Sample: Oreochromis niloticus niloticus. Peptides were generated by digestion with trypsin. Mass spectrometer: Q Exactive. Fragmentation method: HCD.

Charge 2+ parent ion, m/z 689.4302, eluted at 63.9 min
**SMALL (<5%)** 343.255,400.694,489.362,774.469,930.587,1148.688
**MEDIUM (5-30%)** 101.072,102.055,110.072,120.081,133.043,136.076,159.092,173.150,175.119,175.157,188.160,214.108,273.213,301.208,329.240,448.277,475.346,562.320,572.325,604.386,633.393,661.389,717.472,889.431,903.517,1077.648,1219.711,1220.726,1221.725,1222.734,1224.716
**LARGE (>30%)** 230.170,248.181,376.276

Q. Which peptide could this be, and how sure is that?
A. [TMT6plex]-AFGGVLEVK[TMT6plex]
Estimated probability: 99%

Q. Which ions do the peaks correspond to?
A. 102.055 -> imm E | 120.081 -> imm F | 230.170 -> whole tag | 273.213 -> a1 | 301.208 -> b1 | 376.276 -> y1 | 448.277 -> b2 | 475.346 -> y2 | 562.320 -> b4 | 604.386 -> y3 | 633.393 -> a5 | 661.389 -> b5 | 717.472 -> y4 | 774.469 -> b6 | 903.517 -> b7 | 930.587 -> y7 | 1077.648 -> y8

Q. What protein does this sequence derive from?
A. Protein transport protein SEC23 (SEC23B, I3KRK0), residues 407 to 415.

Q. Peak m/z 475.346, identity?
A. The peak at m/z 475.346 belongs to y2, i.e. the last 2 residues (VK), charge 1+.